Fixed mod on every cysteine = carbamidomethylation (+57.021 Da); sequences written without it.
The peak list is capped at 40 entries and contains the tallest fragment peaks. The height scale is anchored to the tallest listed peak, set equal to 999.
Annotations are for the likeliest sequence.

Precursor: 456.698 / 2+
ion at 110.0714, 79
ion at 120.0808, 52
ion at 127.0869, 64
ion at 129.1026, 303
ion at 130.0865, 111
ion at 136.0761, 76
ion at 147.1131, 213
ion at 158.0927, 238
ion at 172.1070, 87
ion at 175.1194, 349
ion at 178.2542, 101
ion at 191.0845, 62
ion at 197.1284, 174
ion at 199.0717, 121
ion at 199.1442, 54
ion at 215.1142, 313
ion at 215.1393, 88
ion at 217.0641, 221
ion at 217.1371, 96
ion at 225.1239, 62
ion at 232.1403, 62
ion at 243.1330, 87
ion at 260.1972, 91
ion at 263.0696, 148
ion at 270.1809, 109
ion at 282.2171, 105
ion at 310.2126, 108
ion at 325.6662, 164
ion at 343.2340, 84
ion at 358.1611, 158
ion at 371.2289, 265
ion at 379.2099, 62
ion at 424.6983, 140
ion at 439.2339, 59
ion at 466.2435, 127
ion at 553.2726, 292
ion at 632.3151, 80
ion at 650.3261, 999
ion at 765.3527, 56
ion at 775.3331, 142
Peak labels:
- y1 +R, 175.1194
- y2 +G, 232.1403
- y3 +F, 379.2099
- y4 +S, 466.2435
- y5 +S, 553.2726
- y6 +P, 650.3261
- y6 2+, 325.6662
- y7 +D, 765.3527
- b2 +M(ox)D, 263.0696
- y1-NH3, 158.0927
- y2-NH3, 215.1142
- y6-H2O, 632.3151
- b2-CH4SO, 199.0717
- prec-CH4SO 2+, 424.6983
- imm(F), 120.0808
Candidate: M(ox)DPSSFGR
How sure: confident, 99%
Modifications: oxidation on M1; Molecular formula: C37H57N11O14S; Theoretical neutral mass: 911.3807 Da; Intensity explained: 52%; Bonds covered: 7 of 7; Taxon: Moorella thermoacetica; Residues the ladder does not order: none

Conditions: The specimen is from Moorella thermoacetica ATCC 39073. Sample conditions: strain: ATCC 39073. The peptides result from digestion with trypsin. Instrument: Orbitrap Fusion Lumos (fragmentation by HCD).